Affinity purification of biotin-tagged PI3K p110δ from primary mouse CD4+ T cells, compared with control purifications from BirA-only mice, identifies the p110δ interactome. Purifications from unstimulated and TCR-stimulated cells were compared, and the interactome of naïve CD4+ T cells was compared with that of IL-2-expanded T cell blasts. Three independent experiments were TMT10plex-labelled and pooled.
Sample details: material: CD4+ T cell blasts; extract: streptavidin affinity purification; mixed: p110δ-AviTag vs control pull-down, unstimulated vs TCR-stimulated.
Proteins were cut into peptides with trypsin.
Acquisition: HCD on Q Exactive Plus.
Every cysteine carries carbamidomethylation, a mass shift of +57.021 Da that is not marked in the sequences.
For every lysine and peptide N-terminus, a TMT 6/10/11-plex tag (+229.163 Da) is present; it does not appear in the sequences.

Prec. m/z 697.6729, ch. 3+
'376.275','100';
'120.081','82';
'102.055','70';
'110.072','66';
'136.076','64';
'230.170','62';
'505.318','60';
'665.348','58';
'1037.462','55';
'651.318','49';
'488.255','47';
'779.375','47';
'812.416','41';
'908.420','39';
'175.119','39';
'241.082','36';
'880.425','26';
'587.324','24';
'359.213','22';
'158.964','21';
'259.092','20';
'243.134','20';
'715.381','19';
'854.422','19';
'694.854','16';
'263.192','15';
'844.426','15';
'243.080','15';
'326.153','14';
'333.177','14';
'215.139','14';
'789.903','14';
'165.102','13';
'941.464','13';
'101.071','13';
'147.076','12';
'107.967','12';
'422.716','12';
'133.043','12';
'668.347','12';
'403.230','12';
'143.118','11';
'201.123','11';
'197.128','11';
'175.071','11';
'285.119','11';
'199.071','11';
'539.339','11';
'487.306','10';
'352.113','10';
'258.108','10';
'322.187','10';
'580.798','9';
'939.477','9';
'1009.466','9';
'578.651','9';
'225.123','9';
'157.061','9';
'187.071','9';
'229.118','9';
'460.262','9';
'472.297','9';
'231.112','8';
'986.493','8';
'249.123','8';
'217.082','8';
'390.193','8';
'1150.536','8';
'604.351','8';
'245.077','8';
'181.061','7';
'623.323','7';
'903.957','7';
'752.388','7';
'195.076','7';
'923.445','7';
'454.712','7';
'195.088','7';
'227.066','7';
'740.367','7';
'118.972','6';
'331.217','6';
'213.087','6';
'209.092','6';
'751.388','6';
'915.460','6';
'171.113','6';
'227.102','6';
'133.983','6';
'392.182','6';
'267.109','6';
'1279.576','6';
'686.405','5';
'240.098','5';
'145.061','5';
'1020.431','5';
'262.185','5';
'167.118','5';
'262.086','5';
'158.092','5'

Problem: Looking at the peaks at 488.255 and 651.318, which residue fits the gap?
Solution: The spacing of 163.063 matches tyrosine (Y), whose residue mass is 163.063.

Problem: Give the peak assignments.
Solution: 376.275 = y1 +K; 505.318 = y2 +E; 665.348 = y3 +C; 333.177 = y3²⁺; 812.416 = y4 +F; 941.464 = y5 +E; 359.213 = b1 +E; 488.255 = b2 +E; 651.318 = b3 +Y; 779.375 = b4 +Q; 908.420 = b5 +E; 1037.462 = b6 +E; 1150.536 = b7 +L; 1279.576 = b8 +E; 487.306 = y2-H2O; 923.445 = y5-H2O; 1020.431 = b6-NH3; 331.217 = a1; 460.262 = a2; 623.323 = a3; 880.425 = a5; 1009.466 = a6; 215.139 = int. EL-CO; 225.123 = int. EL-H2O; 240.098 = int. QE-H2O; 241.082 = int. EE-H2O; 243.134 = int. EL; 258.108 = int. QE; 259.092 = int. EE; 101.071 = immonium Q; 102.055 = immonium E; 120.081 = immonium F; 133.043 = immonium C(cam); 136.076 = immonium Y; 230.170 = intact tag

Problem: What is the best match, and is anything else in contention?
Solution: EEYQEELEFCEK
ID confidence: fairly high, 90%

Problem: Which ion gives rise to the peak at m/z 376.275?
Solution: You are looking at y1 at m/z 376.275, which corresponds to the last residue (K), charge 1+.